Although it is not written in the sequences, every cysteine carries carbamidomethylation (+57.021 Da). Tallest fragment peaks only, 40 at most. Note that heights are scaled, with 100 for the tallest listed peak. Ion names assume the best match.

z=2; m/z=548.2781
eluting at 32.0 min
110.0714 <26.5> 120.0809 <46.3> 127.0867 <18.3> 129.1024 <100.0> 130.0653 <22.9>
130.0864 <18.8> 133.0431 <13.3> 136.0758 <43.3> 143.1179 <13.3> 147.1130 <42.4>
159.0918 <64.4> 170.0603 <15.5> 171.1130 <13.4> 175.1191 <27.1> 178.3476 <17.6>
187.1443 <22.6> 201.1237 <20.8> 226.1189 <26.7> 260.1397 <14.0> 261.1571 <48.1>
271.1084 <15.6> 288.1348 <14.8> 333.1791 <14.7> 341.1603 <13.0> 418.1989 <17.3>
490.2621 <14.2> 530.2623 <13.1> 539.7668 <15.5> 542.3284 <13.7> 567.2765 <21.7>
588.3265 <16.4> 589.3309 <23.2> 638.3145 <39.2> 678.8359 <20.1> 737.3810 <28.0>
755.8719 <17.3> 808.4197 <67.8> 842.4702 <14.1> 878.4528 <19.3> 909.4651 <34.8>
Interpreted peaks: 147.11 [y1 +K], 333.18 [y3 +GE], 567.28 [y5 +SF], 638.31 [y6 +A], 737.38 [y7 +V], 808.42 [y8 +A], 909.47 [y9 +T], 288.13 [b2 +WT], 129.10 [y1-H2O], 130.09 [y1-NH3], 341.16 [b3-H2O], 260.14 [a2], 539.77 [precursor-NH3(2+)], 143.12 [AV-CO internal], 171.11 [AV internal], 120.08 [Imm-F], 159.09 [Imm-W]
Sequence: WTAVASFGEK
Reliability: very high
Other possibilities: n/a
PTMs: none
Elemental formula: C51H74N12O15
Theoretical neutral mass: 1094.5397 Da
Intensity explained: 54%
Bonds covered: 7 of 9
From protein: (thale cress) hypothetical protein (At1g21670, A0A178WNC1)
Location: 208-217
Residues whose order the peaks leave open: S6-F7, G8-E9

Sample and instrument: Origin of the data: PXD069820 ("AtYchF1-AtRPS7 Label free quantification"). Sample from Arabidopsis thaliana. Recorded for this sample: material: whole seedlings; time: 11 days old. Peptides were produced with trypsin as the protease. Measured on Orbitrap Fusion Lumos (HCD).